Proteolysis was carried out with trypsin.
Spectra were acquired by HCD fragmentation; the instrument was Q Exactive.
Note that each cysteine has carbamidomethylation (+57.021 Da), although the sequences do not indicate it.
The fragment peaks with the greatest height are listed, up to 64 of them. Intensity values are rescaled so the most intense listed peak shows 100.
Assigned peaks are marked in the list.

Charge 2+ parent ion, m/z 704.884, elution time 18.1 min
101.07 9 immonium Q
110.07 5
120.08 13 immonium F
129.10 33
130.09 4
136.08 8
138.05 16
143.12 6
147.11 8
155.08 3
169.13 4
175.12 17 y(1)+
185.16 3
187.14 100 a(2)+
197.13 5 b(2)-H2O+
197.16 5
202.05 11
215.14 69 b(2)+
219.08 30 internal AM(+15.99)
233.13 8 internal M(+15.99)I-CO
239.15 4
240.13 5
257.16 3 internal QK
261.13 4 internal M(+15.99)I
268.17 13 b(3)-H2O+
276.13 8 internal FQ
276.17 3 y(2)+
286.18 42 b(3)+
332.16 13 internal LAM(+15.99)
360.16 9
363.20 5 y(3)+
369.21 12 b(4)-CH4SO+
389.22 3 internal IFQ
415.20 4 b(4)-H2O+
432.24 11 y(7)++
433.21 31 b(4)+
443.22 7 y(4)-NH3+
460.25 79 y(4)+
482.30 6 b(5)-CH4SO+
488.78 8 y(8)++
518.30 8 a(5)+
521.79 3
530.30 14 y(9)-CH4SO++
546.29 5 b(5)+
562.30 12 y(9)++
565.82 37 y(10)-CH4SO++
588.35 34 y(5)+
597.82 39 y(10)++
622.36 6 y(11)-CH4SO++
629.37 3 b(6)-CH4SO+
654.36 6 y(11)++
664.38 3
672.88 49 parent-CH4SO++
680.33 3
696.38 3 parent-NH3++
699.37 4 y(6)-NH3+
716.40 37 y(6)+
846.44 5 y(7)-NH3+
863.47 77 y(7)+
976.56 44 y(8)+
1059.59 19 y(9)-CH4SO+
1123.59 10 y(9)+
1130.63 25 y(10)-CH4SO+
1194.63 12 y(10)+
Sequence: TLAM(+15.99)IFQKPSTR
Confidence in the match: confident
Mods: oxidation on M4
Calculated mass: 1407.7544 Da
Bond coverage: 11 of 11